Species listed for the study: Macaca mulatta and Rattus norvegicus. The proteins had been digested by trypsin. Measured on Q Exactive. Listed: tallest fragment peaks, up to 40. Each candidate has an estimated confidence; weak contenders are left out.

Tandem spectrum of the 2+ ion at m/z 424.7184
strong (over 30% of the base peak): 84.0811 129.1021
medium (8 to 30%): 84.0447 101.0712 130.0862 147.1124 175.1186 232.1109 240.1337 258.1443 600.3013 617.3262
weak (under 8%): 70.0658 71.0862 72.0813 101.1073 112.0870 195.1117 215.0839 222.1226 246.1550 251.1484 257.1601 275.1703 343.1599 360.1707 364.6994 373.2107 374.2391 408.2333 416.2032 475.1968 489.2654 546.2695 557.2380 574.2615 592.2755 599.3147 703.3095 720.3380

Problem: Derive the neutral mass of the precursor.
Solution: Computed: 847.422 Da. Method: (m/z − 1.00728) × 2.

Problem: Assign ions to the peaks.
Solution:
147.1124  y1
275.1703  y2
592.2755  y5
720.3380  y6
257.1601  b2
574.2615  b5
129.1021  y1-H2O
130.0862  y1-NH3
258.1443  y2-NH3
703.3095  y6-NH3
240.1337  b2-NH3
557.2380  b5-NH3
101.1073  a1
546.2695  a5
416.2032  p-NH3++
84.0447  E-H2O immonium
84.0811  K-NH3 immonium
101.0712  Q immonium

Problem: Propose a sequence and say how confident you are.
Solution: KQGMEQK, very strong

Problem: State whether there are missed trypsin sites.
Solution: 1 in total, after K1.

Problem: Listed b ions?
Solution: b2 and b5.